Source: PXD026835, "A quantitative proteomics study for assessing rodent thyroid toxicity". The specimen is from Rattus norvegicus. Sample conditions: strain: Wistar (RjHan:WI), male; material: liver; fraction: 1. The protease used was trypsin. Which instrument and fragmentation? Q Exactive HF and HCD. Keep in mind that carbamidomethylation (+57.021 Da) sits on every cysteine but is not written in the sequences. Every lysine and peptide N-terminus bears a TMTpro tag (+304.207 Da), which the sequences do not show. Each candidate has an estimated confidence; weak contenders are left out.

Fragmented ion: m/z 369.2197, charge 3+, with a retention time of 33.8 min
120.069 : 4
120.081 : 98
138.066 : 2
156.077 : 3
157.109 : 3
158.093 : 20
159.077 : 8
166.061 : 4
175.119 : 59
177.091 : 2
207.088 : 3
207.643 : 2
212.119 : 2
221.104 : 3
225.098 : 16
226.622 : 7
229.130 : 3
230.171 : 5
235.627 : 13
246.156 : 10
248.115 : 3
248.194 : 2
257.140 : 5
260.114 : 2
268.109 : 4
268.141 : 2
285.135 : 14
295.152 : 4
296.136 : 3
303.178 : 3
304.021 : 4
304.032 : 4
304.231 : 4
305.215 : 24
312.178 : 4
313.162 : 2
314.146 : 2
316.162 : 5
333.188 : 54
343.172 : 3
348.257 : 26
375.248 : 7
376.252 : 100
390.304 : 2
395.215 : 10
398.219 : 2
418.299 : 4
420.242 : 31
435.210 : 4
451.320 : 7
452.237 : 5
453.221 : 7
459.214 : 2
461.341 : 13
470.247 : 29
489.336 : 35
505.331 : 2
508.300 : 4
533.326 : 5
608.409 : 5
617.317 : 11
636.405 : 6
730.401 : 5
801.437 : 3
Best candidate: ALFHSAR - 99%
Modifications: only the fixed ones | Monoisotopic mass: 1104.6365 Da | Precursor mass error: +0.7 ppm | Explained intensity: 80% | Cleavages seen: 6 of 6 | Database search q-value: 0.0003 | Species: Rattus norvegicus | Measured neutral mass: 1104.637 Da | Stretches of unproven order: none
Identified fragments:
m/z 376.252: b1
m/z 120.081: imm F
m/z 175.119: y1
m/z 333.188: y3
m/z 489.336: b2
m/z 470.247: y4
m/z 348.257: a1
m/z 305.215: tag ion
m/z 158.093: y1-NH3
m/z 225.098: internal HS
m/z 285.135: internal FH
m/z 235.627: y4++
m/z 461.341: a2
m/z 617.317: y5
m/z 246.156: y2
m/z 159.077: internal SA
m/z 226.622: y4-H2O++
m/z 453.221: y4-NH3
m/z 636.405: b3
m/z 730.401: y6
m/z 452.237: y4-H2O
m/z 316.162: y3-NH3
m/z 257.140: internal FH-CO
m/z 608.409: a3
m/z 157.109: y1-H2O
m/z 296.136: internal HSA
m/z 229.130: y2-NH3
m/z 207.088: internal HS-H2O
m/z 398.219: internal LFH